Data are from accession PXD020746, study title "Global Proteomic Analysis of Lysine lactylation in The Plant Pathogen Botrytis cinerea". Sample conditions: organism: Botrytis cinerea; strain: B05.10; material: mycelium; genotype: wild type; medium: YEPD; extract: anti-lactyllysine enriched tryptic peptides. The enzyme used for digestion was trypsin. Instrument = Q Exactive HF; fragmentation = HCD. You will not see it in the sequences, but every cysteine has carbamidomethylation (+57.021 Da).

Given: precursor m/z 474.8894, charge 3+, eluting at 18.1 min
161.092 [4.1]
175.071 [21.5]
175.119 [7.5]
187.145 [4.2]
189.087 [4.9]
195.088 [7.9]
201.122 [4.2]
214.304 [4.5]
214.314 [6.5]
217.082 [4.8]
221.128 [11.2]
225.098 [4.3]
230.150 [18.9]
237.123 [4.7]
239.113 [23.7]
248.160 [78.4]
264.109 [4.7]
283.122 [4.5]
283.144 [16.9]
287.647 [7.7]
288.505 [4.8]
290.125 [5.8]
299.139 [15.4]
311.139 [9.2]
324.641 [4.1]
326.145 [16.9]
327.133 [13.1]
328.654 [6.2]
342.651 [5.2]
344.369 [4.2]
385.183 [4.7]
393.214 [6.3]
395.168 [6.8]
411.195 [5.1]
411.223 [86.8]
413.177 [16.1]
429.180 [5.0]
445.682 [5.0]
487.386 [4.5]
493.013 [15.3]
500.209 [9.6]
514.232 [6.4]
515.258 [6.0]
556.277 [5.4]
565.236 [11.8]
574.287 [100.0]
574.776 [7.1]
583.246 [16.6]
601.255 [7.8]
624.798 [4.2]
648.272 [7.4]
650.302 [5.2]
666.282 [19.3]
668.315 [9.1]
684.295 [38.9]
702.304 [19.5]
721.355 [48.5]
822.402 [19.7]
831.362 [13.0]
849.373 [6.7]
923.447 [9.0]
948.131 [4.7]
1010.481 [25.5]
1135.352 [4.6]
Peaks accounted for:
internal ST-CO 161.092
b2 175.071
internal ST 189.087
internal HS 225.098
y2-H2O 230.150
internal TH 239.113
y2 248.160
internal FY-CO 283.144
y4(2+) 287.647
internal YY-CO 299.139
internal FY 311.139
internal STH 326.145
internal YY 327.133
b7-H2O(2+) 342.651
a4 385.183
y3-H2O 393.214
b4-H2O 395.168
y3 411.223
b4 413.177
b5 500.209
y4-H2O 556.277
y4 574.287
b6-H2O 583.246
b6 601.255
y10(2+) 624.798
y11(2+) 668.315
b7-H2O 684.295
b7 702.304
y5 721.355
y6 822.402
b8-H2O 831.362
b8 849.373
y7 923.447
y8 1010.481
Proposed sequence: SSTHSTTFYYTK 0.99
Modified residues: none; Formula: C64H91N15O22; Calculated monoisotopic mass: 1421.6463 Da; Intensity explained: 78%; Measured neutral mass: 1421.646 Da